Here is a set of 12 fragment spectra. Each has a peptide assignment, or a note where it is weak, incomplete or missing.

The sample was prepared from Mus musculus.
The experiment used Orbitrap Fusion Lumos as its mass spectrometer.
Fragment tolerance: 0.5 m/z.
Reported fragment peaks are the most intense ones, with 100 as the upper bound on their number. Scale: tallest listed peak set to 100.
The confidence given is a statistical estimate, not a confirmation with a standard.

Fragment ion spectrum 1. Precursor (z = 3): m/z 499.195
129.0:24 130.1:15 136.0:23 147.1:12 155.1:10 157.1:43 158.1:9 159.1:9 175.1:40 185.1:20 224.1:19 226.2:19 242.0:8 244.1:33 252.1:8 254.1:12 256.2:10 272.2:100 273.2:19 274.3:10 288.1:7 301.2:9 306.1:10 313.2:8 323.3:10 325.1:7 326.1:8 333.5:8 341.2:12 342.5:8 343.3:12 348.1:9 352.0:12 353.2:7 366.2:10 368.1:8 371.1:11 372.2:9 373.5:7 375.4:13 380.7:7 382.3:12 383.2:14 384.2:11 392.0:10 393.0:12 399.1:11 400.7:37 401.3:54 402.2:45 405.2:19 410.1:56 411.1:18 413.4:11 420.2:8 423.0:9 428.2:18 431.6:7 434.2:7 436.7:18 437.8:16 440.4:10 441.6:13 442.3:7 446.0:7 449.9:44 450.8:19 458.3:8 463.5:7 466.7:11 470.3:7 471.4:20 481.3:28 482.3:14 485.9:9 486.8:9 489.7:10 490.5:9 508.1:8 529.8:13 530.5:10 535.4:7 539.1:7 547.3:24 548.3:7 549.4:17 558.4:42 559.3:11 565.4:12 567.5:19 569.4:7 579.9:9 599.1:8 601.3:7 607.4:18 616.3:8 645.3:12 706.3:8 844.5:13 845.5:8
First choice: SPGSVSTHHS[+79.9663]S[+79.9663]PR
Match probability: 60%
Competing matches: SPGS[+79.9663]VSTHHSS[+79.9663]PR, 20%; S[+79.9663]PGSVSTHHSS[+79.9663]PR, 5%
Precursor neutral mass: 1494.563 Da
Labelled peaks (first sequence): {"175.1": "y1 +R", "272.2": "y2 +P", "185.1": "b2 +SP", "242.0": "b3 +G", "428.2": "b5 +SV", "616.3": "b7 +ST", "446.0": "b9^2 +HH", "341.2": "y3-H3PO4", "508.1": "y4-H3PO4", "645.3": "y5-H3PO4", "442.3": "y7-H3PO4^2", "224.1": "b3-H2O", "157.1": "a2 or y1-H2O", "466.7": "precursor-H3PO4^3"}

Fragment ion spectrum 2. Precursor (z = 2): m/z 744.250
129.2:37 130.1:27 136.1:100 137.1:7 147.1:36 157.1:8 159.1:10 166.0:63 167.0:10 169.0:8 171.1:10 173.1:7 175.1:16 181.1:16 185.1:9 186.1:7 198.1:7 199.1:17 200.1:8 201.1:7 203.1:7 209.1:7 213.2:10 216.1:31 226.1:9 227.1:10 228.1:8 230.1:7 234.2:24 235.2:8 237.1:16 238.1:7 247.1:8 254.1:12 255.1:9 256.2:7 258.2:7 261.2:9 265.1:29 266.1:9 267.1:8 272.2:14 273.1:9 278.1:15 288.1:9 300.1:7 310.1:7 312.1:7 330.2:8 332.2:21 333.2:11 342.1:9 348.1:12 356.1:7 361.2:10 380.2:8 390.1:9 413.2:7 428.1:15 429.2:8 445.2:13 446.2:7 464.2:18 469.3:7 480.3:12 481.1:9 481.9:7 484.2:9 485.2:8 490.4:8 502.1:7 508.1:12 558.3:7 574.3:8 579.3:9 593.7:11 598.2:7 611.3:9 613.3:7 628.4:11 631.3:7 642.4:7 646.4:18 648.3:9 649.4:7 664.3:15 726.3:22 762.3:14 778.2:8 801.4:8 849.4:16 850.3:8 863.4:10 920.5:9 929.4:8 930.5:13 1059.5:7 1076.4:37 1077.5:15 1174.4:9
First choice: SQGS[+79.9663]TSNS[+79.9663]DWMK
Match probability: 60%
Competing matches: SQGST[+79.9663]SNS[+79.9663]DWMK, 15%; SQGSTS[+79.9663]NS[+79.9663]DWMK, 10%; SQGS[+79.9663]TS[+79.9663]NSDWMK, 5%
Precursor neutral mass: 1486.485 Da
Labelled peaks (first sequence): {"147.1": "y1 +K", "278.1": "y2 +M", "464.2": "y3 +W", "579.3": "y4 +D", "216.1": "b2 +SQ", "129.2": "y1-H2O", "261.2": "y2-NH3", "648.3": "y5-H3PO4", "762.3": "y6-H3PO4", "849.4": "y7-H3PO4", "929.4": "y7-H2O", "1174.4": "y10-H3PO4", "198.1": "b2-H2O", "199.1": "b2-NH3", "342.1": "b4-H3PO4", "159.1": "imm. W", "850.3": "y7-H3PO4 M+1"}

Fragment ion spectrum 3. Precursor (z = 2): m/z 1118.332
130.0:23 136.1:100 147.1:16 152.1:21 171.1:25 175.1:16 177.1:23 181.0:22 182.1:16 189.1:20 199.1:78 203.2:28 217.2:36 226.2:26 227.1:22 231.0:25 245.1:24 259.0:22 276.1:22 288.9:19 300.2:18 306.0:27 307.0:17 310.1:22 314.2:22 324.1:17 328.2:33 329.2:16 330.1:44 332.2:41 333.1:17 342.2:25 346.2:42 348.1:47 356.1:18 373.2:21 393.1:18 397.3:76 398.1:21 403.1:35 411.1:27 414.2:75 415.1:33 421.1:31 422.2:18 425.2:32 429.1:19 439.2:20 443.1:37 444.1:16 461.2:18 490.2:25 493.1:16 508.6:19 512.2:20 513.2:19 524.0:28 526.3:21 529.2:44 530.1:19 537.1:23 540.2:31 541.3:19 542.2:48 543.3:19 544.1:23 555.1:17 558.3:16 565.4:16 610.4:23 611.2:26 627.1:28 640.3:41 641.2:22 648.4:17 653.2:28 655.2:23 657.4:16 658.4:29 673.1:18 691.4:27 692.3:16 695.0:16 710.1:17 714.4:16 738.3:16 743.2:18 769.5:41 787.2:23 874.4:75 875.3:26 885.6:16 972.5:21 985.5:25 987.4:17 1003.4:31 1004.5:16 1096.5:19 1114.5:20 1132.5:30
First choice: unknown
Precursor neutral mass: 2234.649 Da

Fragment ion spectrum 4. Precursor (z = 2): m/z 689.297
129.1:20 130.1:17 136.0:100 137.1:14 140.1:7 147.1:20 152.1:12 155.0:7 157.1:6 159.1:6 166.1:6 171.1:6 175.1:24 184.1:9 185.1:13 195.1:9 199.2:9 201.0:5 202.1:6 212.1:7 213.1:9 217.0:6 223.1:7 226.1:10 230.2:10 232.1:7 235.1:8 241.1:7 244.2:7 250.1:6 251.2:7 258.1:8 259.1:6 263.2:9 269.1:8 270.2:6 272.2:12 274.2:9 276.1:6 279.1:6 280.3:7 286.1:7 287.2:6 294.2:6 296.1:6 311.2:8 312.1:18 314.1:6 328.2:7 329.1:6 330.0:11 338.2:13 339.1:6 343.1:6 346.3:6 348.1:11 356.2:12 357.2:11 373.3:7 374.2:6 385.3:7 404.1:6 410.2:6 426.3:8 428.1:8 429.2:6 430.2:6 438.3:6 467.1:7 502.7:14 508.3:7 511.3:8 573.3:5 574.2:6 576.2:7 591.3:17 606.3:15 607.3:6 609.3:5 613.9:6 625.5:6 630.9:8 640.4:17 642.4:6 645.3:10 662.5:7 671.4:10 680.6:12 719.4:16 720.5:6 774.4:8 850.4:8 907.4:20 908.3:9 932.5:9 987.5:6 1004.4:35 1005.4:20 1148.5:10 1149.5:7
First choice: QTGSPGMIY[+79.9663]STR
Match probability: 80%
Competing matches: QTGSPGMIYS[+79.9663]TR, 15%
Precursor neutral mass: 1376.579 Da
Labelled peaks (first sequence): {"175.1": "y1 +R", "276.1": "y2 +T", "606.3": "y4 +Y[+79.9663]S", "719.4": "y5 +I", "850.4": "y6 +M", "907.4": "y7 +G", "1004.4": "y8 +P", "502.7": "y8^2", "1148.5": "y10 +GS", "230.2": "b2 +QT", "258.1": "y2-H2O", "212.1": "b2-H2O", "213.1": "b2-NH3", "356.2": "b4-H2O", "511.3": "b6-NH3", "202.1": "a2", "680.6": "precursor-H2O^2", "607.3": "y4 M+1", "720.5": "y5 M+1", "908.3": "y7 M+1", "1005.4": "y8 M+1", "1149.5": "y10 M+1"}

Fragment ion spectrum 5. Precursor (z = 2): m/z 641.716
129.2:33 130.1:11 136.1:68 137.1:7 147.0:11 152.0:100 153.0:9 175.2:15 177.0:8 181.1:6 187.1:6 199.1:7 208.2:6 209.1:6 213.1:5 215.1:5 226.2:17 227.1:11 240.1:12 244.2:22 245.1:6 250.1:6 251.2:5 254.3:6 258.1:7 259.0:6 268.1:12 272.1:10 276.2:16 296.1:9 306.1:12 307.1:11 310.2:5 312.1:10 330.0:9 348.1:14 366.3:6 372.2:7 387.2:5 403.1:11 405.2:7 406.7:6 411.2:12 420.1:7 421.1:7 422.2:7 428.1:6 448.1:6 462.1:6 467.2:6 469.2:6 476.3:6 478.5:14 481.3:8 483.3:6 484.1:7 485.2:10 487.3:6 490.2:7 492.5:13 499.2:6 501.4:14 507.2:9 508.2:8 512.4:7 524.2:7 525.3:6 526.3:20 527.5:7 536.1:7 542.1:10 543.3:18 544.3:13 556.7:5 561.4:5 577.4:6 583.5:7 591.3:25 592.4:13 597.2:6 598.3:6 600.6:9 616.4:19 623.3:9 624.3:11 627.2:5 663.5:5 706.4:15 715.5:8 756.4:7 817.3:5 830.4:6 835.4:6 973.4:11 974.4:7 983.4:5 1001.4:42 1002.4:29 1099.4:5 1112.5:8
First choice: unidentified
Precursor neutral mass: 1281.417 Da

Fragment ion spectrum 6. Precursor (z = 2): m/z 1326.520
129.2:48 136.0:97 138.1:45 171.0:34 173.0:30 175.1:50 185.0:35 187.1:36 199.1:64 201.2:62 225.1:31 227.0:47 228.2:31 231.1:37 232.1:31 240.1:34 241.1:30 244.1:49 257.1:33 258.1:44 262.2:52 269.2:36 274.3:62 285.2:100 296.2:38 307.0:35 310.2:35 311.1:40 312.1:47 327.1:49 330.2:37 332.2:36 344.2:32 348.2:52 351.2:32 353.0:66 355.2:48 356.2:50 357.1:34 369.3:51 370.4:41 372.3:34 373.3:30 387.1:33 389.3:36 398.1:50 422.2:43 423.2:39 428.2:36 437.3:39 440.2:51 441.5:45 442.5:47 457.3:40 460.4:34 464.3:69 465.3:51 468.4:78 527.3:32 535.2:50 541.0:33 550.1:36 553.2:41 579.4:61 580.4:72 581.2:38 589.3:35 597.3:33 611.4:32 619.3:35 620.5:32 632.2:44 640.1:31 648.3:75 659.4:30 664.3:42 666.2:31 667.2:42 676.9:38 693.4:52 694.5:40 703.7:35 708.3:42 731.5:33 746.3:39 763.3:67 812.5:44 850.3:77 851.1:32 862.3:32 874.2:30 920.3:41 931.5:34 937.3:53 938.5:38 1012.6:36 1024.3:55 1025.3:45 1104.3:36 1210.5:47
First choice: unknown
Precursor neutral mass: 2651.025 Da

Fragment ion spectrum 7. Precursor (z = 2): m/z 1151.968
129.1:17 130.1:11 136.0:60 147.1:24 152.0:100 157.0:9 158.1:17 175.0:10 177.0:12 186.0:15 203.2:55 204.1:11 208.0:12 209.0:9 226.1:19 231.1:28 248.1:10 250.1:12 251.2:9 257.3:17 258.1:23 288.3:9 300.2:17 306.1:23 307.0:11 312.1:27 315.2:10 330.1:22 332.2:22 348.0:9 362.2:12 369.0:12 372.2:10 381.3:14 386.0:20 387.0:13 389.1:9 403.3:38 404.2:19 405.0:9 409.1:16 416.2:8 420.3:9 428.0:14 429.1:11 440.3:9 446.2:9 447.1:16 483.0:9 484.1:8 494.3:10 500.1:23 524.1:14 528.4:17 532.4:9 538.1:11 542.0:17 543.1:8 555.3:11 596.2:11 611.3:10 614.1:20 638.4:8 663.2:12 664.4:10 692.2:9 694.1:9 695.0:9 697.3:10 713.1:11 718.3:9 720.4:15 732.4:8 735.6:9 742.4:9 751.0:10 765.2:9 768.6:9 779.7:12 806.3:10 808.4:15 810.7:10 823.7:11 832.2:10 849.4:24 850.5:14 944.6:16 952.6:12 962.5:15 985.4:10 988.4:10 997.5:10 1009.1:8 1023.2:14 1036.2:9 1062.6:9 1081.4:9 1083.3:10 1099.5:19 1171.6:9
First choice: MVS[+79.9663]SEGSTESEHLEGMEAGQK
Match probability: 30%
Competing matches: MVSSEGSTES[+79.9663]EHLEGMEAGQK, 25%; MVSS[+79.9663]EGSTESEHLEGMEAGQK, 15%; MVSSEGST[+79.9663]ESEHLEGMEAGQK, 15%
Precursor neutral mass: 2301.921 Da
Labelled peaks (first sequence): {"147.1": "y1 +K", "332.2": "y3 +GQ", "403.3": "y4 +A", "663.2": "y6 +ME", "720.4": "y7 +G", "849.4": "y8 +E", "962.5": "y9 +L", "1099.5": "y10 +H", "231.1": "b2 +MV", "614.1": "b5 +S[+79.9663]SE", "988.4": "b9", "129.1": "y1-H2O", "258.1": "y2-NH3", "315.2": "y3-NH3", "596.2": "b5-H2O", "203.2": "a2", "850.5": "y8 M+1"}

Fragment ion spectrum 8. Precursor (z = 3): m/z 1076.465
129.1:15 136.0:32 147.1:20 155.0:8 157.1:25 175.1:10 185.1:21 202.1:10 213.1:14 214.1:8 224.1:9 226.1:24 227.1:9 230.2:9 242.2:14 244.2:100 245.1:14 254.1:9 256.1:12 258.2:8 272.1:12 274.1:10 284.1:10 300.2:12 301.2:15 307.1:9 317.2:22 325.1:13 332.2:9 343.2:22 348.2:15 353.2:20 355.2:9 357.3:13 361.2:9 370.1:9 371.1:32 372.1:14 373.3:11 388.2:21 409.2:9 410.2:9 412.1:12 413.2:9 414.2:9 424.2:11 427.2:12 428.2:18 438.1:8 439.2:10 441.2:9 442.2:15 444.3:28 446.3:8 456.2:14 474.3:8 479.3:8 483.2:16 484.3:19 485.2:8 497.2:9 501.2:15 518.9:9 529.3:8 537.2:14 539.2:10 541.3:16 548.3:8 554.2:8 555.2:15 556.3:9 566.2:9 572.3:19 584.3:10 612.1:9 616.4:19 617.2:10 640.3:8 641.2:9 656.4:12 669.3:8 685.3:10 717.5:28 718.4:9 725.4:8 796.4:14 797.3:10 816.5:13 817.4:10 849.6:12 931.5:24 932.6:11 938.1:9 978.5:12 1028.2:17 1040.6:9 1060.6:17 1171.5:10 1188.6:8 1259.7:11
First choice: AISNDALDSST[+79.9663]PGSEGSSPDAQEDVTGDSLPK
Match probability: 35%
Competing matches: AISNDALDSSTPGSEGSS[+79.9663]PDAQEDVTGDSLPK, 30%; AISNDALDSS[+79.9663]TPGSEGSSPDAQEDVTGDSLPK, 15%; AISNDALDSSTPGSEGS[+79.9663]SPDAQEDVTGDSLPK, 5%
Precursor neutral mass: 3226.373 Da
Labelled peaks (first sequence): {"147.1": "y1 +K", "244.2": "y2 +P", "357.3": "y3 +L", "444.3": "y4 +S", "616.4": "y6 +GD", "717.5": "y7 +T", "816.5": "y8 +V", "931.5": "y9 +D", "1060.6": "y10 +E", "1188.6": "y11 +Q", "1259.7": "y12 +A", "185.1": "b2 +AI", "272.1": "b3 +S", "501.2": "b5 +ND", "572.3": "b6 +A", "685.3": "b7 +L", "129.1": "y1-H2O", "226.1": "y2-H2O", "254.1": "b3-H2O", "484.3": "b5-NH3", "554.2": "b6-H2O", "555.2": "b6-NH3", "157.1": "a2", "485.2": "b5-NH3 M+1", "617.2": "y6 M+1", "718.4": "y7 M+1", "932.6": "y9 M+1"}

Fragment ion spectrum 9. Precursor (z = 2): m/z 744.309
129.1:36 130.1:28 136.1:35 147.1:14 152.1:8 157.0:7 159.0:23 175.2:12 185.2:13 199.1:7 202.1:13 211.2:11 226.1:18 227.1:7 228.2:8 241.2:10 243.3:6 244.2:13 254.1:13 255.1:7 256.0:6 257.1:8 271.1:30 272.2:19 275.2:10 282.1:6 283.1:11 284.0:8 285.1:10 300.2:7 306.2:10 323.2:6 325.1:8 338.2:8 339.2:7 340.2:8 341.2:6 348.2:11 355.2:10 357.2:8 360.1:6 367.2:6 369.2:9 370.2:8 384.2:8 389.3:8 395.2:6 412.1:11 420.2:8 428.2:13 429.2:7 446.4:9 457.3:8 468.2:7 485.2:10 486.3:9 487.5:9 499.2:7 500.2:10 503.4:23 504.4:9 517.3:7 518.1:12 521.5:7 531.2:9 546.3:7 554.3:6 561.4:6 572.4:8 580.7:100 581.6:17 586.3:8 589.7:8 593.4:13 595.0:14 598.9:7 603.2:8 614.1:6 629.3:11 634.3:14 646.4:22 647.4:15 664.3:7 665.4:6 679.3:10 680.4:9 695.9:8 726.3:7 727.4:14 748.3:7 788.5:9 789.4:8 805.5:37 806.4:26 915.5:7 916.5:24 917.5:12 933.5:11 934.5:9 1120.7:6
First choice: SNS[+79.9663]WQGNMGGNKK
Match probability: 95%
Precursor neutral mass: 1486.603 Da
Labelled peaks: {"147.1": "y1 +K", "275.2": "y2 +K", "389.3": "y3 +N", "446.4": "y4 +G", "503.4": "y5 +G", "634.3": "y6 +M", "805.5": "y8 +GN", "933.5": "y9 +Q", "202.1": "b2 +SN", "369.2": "b3 +S[+79.9663]", "129.1": "y1-H2O", "257.1": "y2-H2O", "428.2": "y4-H2O", "916.5": "y9-NH3", "185.2": "b2-NH3", "271.1": "b3-H3PO4", "159.0": "imm. W", "504.4": "y5 M+1", "917.5": "y9-NH3 M+1"}

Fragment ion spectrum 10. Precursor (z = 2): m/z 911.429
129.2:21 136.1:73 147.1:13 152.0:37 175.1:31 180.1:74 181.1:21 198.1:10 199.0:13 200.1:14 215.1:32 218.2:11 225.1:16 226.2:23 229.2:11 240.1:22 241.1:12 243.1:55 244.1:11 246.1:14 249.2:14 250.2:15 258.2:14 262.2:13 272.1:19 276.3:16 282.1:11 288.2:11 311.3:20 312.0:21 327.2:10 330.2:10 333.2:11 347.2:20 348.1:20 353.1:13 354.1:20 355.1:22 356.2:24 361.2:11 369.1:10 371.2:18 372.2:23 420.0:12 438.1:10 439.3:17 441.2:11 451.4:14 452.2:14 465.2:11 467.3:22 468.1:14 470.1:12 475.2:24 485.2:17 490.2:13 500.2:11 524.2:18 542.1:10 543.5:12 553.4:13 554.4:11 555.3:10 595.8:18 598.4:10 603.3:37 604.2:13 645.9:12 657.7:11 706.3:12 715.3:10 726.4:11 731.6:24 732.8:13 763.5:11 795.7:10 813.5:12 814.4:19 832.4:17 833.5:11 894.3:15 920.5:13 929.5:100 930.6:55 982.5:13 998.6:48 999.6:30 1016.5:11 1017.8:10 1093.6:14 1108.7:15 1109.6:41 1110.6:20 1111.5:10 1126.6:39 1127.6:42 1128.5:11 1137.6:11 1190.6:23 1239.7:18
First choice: IEQNLQS[+79.9663]PTQQQTAR
Match probability: 99%
Precursor neutral mass: 1820.843 Da
Labelled peaks: {"175.1": "y1 +R", "246.1": "y2 +A", "347.2": "y3 +T", "475.2": "y4 +Q", "603.3": "y5 +Q", "832.4": "y7 +TQ", "929.5": "y8 +P", "465.2": "y8^2", "243.1": "b2 +IE", "371.2": "b3 +Q", "485.2": "b4 +N", "598.4": "b5 +L", "726.4": "b6 +Q", "229.2": "y2-NH3", "330.2": "y3-NH3", "814.4": "y7-H2O", "998.6": "y9-H3PO4", "1126.6": "y10-H3PO4", "1239.7": "y11-H3PO4", "225.1": "b2-H2O", "353.1": "b3-H2O", "354.1": "b3-NH3", "467.3": "b4-H2O", "215.1": "a2", "604.2": "y5 M+1", "833.5": "y7 M+1", "930.6": "y8 M+1", "999.6": "y9-H3PO4 M+1"}

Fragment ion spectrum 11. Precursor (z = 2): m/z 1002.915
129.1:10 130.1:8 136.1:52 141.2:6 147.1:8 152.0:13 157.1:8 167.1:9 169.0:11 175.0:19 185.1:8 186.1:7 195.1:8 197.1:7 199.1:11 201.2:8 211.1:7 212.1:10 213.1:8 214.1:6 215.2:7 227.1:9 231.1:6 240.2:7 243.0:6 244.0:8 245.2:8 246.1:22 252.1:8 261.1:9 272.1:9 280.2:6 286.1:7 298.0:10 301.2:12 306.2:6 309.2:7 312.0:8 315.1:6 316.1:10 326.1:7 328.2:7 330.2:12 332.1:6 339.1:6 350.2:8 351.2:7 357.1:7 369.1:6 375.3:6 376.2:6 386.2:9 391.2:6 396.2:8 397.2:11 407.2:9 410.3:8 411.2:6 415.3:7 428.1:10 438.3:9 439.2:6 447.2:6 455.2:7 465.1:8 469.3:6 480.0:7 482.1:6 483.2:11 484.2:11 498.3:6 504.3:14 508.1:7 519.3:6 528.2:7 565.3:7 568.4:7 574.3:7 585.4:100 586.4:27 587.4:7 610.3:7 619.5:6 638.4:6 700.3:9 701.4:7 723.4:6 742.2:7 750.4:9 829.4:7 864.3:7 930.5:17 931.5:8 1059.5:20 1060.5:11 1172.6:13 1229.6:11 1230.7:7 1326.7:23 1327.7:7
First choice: SS[+79.9663]GSLS[+79.9663]PGLETEDPLEAR
Match probability: 40%
Competing matches: S[+79.9663]SGSLS[+79.9663]PGLETEDPLEAR, 35%; SSGS[+79.9663]LS[+79.9663]PGLETEDPLEAR, 15%
Precursor neutral mass: 2003.815 Da
Labelled peaks (first sequence): {"175.0": "y1 +R", "246.1": "y2 +A", "375.3": "y3 +E", "585.4": "y5 +PL", "700.3": "y6 +D", "829.4": "y7 +E", "930.5": "y8 +T", "1059.5": "y9 +E", "1172.6": "y10 +L", "1229.6": "y11 +G", "1326.7": "y12 +P", "312.0": "b3 +SS[+79.9663]G", "357.1": "y3-H2O", "568.4": "y5-NH3", "214.1": "b3-H3PO4", "301.2": "b4-H3PO4", "227.1": "a2", "157.1": "b2-H3PO4 or y1-H2O", "586.4": "y5 M+1", "931.5": "y8 M+1", "1060.5": "y9 M+1", "1230.7": "y11 M+1", "1327.7": "y12 M+1"}

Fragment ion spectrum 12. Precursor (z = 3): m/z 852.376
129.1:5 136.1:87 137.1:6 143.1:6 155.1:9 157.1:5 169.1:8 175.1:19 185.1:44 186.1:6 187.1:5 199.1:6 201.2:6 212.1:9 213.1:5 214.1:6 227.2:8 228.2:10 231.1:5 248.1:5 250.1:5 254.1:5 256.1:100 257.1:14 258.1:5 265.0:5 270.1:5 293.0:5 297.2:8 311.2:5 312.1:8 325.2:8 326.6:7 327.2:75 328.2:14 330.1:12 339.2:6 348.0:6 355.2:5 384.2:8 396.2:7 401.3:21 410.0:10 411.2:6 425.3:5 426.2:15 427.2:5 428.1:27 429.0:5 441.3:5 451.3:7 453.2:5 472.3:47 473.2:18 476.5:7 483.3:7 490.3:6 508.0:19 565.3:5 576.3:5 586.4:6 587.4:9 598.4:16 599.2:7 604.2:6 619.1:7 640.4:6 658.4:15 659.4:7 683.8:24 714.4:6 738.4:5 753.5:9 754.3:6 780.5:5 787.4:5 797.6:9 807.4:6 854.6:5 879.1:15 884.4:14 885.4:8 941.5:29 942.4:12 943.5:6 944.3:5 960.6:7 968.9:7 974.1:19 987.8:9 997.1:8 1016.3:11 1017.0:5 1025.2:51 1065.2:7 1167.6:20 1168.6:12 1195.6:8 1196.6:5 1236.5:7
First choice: no peptide assigned
Precursor neutral mass: 2554.106 Da